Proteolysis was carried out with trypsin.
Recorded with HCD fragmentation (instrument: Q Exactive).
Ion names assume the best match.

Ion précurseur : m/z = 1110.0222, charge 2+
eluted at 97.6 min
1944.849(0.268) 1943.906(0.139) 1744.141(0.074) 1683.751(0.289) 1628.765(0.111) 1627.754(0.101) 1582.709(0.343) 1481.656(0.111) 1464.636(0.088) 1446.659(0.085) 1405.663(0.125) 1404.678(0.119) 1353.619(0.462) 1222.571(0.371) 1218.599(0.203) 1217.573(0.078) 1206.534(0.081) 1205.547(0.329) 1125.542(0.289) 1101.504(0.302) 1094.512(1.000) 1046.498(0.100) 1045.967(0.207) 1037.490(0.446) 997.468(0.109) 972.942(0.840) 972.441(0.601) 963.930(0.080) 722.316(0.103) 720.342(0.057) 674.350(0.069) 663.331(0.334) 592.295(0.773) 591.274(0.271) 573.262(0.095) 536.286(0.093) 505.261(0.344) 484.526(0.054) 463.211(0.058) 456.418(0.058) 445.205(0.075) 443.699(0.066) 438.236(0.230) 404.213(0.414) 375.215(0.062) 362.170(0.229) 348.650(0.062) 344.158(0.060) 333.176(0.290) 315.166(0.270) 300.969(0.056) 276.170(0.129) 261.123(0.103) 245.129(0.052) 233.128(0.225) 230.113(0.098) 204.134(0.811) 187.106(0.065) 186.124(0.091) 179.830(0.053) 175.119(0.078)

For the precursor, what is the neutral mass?
Evaluating 2 × (m/z − 1.00728) gives 2218.030 Da.

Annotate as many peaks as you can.
186.12  y2-H2O
187.11  y2-NH3
204.13  y2
230.11  int. TQ
233.13  int. PY-CO
245.13  int. FP
261.12  int. PY
276.17  b2
315.17  y3-H2O
333.18  y3
344.16  int. PYT-H2O
362.17  int. PYT
404.21  y4
505.26  y5
536.29  b4
591.27  int. PYTTQ
592.30  y6
663.33  y7
722.32  int. PYTTQM
963.93  y18-NH3 2+
972.44  y18 2+
972.94  y18 2+ isotope
997.47  b8
1037.49  y10
1045.97  y19 2+
1094.51  y11
1101.50  prec-NH3 2+
1125.54  b9
1205.55  y12-NH3
1222.57  y12
1353.62  y13
1464.64  y14-NH3
1481.66  y14
1582.71  y15
1627.75  b14
1628.77  b14 isotope
1683.75  y16

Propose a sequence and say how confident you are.
KFPYTTQMQGPNYASTAEGK 0.99

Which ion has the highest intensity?
Identity of m/z 1094.512: y11 - the last 11 residues (GPNYASTAEGK), charge 1+.

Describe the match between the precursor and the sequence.
Against the calculated m/z of 1110.0255, the error is -3.0 ppm.

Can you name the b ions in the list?
b2, b4, b8, b9 and b14.